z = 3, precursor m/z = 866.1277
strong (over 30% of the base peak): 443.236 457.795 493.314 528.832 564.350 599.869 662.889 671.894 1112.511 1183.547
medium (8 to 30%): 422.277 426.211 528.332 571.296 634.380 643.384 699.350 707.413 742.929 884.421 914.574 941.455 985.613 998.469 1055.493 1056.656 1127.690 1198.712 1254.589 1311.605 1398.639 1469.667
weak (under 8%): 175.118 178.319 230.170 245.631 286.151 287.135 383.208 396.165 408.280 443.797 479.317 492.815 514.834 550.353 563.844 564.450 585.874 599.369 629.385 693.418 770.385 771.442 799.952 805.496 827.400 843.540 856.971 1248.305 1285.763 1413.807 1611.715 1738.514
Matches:
1. (+229.16)-GK(+229.16)GAAAAAAASGAAGGGGGGAGAGAPGGGR | near certain
PTMs: a TMT 6/10/11-plex tag on the N-terminus and a TMT 6/10/11-plex tag on K2
Calculated mass: 2595.3632 Da
Precursor mass error: -0.7 ppm
Intensity explained: 89%
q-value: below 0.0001
Neutral mass: 2595.361 Da
Order not fixed by the main ion series: G1-A5, G22-A23, G24-A25, P26-G29
Identified fragments: 175.118 is y1 | 230.170 is whole tag | 286.151 is y7^2 | 287.135 is int(AASG) | 422.277 is b5^2 | 426.211 is y5-NH3 | 443.236 is y5 | 457.795 is b6^2 | 493.314 is b7^2 | 528.832 is b8^2 | 564.350 is b9^2 | 571.296 is y7 | 599.869 is b10^2 | 634.380 is b11-H2O^2 | 643.384 is b11^2 | 662.889 is b12-H2O^2 | 671.894 is b12^2 | 699.350 is y9 | 707.413 is b13^2 | 742.929 is b14^2 | 770.385 is y10 | 771.442 is b15^2 | 799.952 is b16^2 | 827.400 is y11 | 843.540 is b5 | 856.971 is b18^2 | 884.421 is y12 | 914.574 is b6 | 941.455 is y13 | 985.613 is b7 | 998.469 is y14 | 1055.493 is y15 | 1056.656 is b8 | 1112.511 is y16 | 1127.690 is b9 | 1183.547 is y17 | 1198.712 is b10 | 1254.589 is y18 | 1285.763 is b11 | 1311.605 is y19 | 1398.639 is y20 | 1413.807 is b13 | 1469.667 is y21

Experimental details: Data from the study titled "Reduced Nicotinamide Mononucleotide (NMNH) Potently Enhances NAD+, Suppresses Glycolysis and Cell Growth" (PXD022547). Organism: Homo sapiens. Recorded for this sample: material: cultured cells. The protein sample was treated with trypsin for digestion. Note that the data were acquired on Orbitrap Fusion Lumos with HCD fragmentation.